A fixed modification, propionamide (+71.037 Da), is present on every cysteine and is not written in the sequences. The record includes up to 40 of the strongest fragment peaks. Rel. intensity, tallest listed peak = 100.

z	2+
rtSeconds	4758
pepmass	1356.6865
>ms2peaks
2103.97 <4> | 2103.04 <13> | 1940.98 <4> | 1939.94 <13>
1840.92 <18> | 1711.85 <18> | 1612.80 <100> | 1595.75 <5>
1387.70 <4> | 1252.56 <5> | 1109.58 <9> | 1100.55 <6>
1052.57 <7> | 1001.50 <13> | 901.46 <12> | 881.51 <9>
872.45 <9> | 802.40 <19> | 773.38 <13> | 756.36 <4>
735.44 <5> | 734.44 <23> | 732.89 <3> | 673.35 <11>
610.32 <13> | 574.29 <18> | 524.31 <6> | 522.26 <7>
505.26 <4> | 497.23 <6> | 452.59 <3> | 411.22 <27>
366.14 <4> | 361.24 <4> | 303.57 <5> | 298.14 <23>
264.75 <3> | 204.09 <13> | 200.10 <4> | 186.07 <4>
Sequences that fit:
  AQPAELYVEVPENYGGNFPLYLTK: near certain, 99%
PTMs: none
Chemical formula: C127H186N28O38
Precursor error: +3.7 ppm
Explained intensity: 79%
Bonds covered: 13 of 23
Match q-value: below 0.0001
From protein: Cadherin-16 (CDH16, Q5E9G7)
Location: 20-43
Organism: Bos taurus
Annotation:
1612.80 → y14+
411.22 → int PAEL
298.14 → int PAE
734.44 → y6+
574.29 → int PAELY
1840.92 → y16+
1711.85 → y15+
610.32 → b6+
1001.50 → b9+
1939.94 → y17+
773.38 → b7+
2103.04 → y18+
673.35 → int PAELYV
1109.58 → y10+
872.45 → b8+
881.51 → y7+
1052.57 → y9+
497.23 → b5+
524.31 → y4+
1100.55 → b10+
1595.75 → y14-NH3+
505.26 → int ELYV
361.24 → y3+
200.10 → b2+
756.36 → b7-NH3+

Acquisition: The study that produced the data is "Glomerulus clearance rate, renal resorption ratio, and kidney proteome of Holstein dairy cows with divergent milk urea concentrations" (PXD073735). Origin (species): Bos taurus. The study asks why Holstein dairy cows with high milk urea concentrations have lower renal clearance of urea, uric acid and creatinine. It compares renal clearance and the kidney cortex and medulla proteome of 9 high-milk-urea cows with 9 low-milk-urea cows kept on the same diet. The sample: strain: German Holstein; material: kidney cortex and medulla; medium: total mixed ration, 15% crude protein. The sample was digested using trypsin. Spectra from Q Exactive HF.